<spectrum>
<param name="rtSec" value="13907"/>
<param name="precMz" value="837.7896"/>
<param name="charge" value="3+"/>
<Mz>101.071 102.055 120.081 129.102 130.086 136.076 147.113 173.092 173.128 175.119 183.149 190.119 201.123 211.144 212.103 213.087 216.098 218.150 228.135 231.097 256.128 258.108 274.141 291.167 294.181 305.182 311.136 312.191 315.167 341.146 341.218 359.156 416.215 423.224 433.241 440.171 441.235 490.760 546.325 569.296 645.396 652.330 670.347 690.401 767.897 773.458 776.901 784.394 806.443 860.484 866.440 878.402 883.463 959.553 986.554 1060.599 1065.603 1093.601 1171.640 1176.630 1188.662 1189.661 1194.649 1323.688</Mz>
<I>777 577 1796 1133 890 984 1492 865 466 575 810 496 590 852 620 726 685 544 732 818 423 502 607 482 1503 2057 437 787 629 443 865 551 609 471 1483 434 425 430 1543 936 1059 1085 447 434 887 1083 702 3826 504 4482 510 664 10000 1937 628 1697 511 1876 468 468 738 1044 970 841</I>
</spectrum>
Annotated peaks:
883.46	b8
860.48	y8
784.39	b7
305.18	y3
959.55	y9
1093.60	b10
1060.60	y10
546.33	y5
294.18	PLT-H2O internal
147.11	y1
433.24	y4
129.10	y1-H2O
773.46	y7
645.40	y6
1189.66	y11 isotope
1194.65	b11
569.30	PLTEQ internal
130.09	y1-NH3
767.90	b14-H2O^2+
341.22	QVL internal
211.14	PL internal
1323.69	b12
231.10	TE internal
183.15	PL-CO internal
312.19	PLT internal
101.07	Imm-Q
1188.66	y11
228.14	QV internal
213.09	TE-H2O internal
776.90	b14^2+
216.10	SQ internal
315.17	VSQ internal
416.22	y4-NH3
201.12	y2-NH3
102.06	Imm-E
359.16	TEQ internal
218.15	y2
1065.60	a10
866.44	b8-NH3
258.11	EQ internal
1176.63	b11-H2O
1171.64	y11-NH3
341.15	TEQ-H2O internal
490.76	b9^2+
441.24	PLTE internal
Top hit: [+43.0058]-VALRGEDVPLTEQTVSQVLQSAK
Posterior probability: 99%
Alternative assignments: none
Theoretical neutral mass: 2510.3340 Da
Neutral mass: 2510.347 Da
Order taken from the database: V1-D7

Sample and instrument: Material from Homo sapiens was analysed. Sample details: material: cell line; strain: KURAMOCHI. Digestion: trypsin. Fragmented using HCD.